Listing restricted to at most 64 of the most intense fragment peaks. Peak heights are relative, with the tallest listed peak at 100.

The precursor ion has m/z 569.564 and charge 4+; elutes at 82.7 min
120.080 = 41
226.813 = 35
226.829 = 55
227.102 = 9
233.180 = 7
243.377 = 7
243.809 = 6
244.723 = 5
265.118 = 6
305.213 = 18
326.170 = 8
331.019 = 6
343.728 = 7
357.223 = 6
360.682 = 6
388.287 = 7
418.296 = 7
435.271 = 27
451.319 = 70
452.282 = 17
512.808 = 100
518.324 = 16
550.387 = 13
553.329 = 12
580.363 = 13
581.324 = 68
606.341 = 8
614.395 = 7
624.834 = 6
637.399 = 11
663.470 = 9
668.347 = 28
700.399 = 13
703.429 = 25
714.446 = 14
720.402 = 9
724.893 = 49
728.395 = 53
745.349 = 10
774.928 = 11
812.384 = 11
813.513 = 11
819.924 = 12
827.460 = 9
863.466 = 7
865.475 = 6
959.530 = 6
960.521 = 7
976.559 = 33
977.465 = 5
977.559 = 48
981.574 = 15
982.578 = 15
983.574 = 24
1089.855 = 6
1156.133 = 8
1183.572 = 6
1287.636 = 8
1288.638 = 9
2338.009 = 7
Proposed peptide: [+304.2071]-FEFVLSRPQDDWK[+304.2071] [0.99]
Modifications: a TMTpro tag on the N-terminus and a TMTpro tag on K13
Elemental formula: C94[13C]14H161N21[15N]4O28
Monoisotopic mass: 2274.2294 Da
Cleavages seen: 8 of 12
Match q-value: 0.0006
Precursor neutral mass: 2274.227 Da
Ion assignments:
m/z 451.319: y1
m/z 581.324: b2
m/z 728.395: b3
m/z 724.893: y9++
m/z 120.080: imm. F
m/z 668.347: y8++
m/z 305.213: whole tag
m/z 452.282: b1
m/z 700.399: a3
m/z 553.329: a2
m/z 819.924: b11++
m/z 637.399: y2
m/z 827.460: b4
m/z 357.223: int LSR
m/z 624.834: y7++

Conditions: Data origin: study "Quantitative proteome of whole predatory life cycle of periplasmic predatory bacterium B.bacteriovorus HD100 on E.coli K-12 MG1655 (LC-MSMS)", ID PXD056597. Sample: Bdellovibrio bacteriovorus HD100. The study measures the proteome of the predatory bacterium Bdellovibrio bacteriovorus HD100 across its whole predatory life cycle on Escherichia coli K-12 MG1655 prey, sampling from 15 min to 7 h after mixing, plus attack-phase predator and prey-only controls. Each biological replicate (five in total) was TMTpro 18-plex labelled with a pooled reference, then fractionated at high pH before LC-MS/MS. Sample conditions: strain: HD100 and K-12 MG1655; material: cell pellet; genotype: wild type; medium: Ca/HEPES buffer. Peptides were produced with trypsin as the protease. Instrument: Orbitrap Fusion Lumos.